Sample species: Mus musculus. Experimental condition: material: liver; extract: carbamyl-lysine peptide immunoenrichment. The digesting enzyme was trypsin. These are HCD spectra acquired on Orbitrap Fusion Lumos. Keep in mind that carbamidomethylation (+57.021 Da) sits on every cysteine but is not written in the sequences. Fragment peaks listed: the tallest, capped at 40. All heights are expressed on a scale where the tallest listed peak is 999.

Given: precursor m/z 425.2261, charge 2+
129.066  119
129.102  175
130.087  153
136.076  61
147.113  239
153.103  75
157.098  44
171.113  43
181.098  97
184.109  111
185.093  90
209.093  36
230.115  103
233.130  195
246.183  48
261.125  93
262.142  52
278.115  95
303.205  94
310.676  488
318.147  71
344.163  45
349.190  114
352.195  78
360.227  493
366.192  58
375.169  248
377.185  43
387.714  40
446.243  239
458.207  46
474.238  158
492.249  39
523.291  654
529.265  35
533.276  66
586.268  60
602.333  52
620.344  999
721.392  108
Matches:
#1 GATPYGGVK [99%]
Mods: none; Mass error: -1.8 ppm; Backbone bonds with an ion: 7 of 8; Source protein: Acetyl-CoA acetyltransferase, mitochondrial (Acat1, Q8QZT1); Location: 163-171; Species: Mus musculus; Precursor neutral mass: 848.438 Da; Stretches of unproven order: G1-A2
Assignments: 129.066 [b2] | 129.102 [y1-H2O] | 130.087 [y1-NH3] | 136.076 [imm Y] | 147.113 [y1] | 157.098 [int. GV] | 230.115 [b3] | 233.130 [int. PY-CO] | 246.183 [y2] | 261.125 [int. PY] | 278.115 [int. YGG] | 303.205 [y3] | 310.676 [y6²⁺] | 318.147 [int. PYG] | 352.195 [y7-H2O²⁺] | 360.227 [y4] | 375.169 [int. PYGG] | 377.185 [int. YGGV] | 387.714 [y8-H2O²⁺] | 474.238 [int. PYGGV] | 523.291 [y5] | 586.268 [b7-H2O] | 620.344 [y6] | 721.392 [y7]